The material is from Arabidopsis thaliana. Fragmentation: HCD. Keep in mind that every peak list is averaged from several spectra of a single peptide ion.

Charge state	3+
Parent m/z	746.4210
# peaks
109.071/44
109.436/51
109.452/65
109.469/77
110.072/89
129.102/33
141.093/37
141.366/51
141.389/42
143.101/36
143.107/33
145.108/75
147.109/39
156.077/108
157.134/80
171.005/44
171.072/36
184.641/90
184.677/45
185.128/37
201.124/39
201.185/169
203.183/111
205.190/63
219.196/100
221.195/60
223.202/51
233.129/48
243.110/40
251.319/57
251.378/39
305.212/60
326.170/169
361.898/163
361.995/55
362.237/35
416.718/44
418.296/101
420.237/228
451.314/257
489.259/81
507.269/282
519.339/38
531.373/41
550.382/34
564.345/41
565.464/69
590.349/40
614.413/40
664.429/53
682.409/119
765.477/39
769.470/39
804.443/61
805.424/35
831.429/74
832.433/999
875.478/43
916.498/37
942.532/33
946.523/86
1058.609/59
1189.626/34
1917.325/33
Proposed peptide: (+304.21)-DSPLDIIAIN(+0.98)DTGGVK(+304.21)
Est. probability: 99%
Other candidates: -
Molecular formula: C84[13C]14H165N23[15N]2O33
From protein: Glyceraldehyde-3-phosphate dehydrogenase GAPA1, chloroplastic (GAPA1, P25856)
Residues: 85-100
Species: Arabidopsis thaliana
Fragment ions: 451.314 = y1 | 550.382 = y2 | 664.429 = y4 | 765.477 = y5 | 420.237 = b1 | 507.269 = b2 | 832.433 = b5 | 1058.609 = b7 | 489.259 = b2-H2O | 804.443 = a5 | 326.170 = internal PLD | 305.212 = cleaved tag